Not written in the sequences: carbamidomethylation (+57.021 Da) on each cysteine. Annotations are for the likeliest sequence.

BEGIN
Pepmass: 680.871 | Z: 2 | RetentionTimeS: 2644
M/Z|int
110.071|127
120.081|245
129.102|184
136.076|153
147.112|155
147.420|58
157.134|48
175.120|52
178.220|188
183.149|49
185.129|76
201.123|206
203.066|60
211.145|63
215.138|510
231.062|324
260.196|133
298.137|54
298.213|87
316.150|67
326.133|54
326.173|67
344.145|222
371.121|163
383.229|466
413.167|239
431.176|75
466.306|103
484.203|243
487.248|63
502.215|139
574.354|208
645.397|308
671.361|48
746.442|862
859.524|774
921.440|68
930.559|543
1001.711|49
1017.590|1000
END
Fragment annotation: 129.102 (y1-18); 147.112 (y1); 157.134 (internal AL-28); 185.129 (internal AL); 201.123 (internal IS); 203.066 (a2); 215.138 (internal LT); 231.062 (b2); 260.196 (y2); 316.150 (a3); 326.133 (b3-18); 344.145 (b3); 413.167 (b4-18); 431.176 (b4); 484.203 (b5-18); 502.215 (b5); 574.354 (y5); 645.397 (y6); 746.442 (y7); 859.524 (y8); 930.559 (y9); 1017.590 (y10)
Proposed peptide: DDISALTASNLLK
P(correct): 0.99
Calculated monoisotopic mass: 1359.7246 Da | Observed mass: 1359.727 Da

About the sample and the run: Recorded for this sample: run type: standard; material: synthetic tryptic peptide pool. Recorded with HCD fragmentation (instrument: Orbitrap Fusion ETD). These are synthetic peptides, not a digest.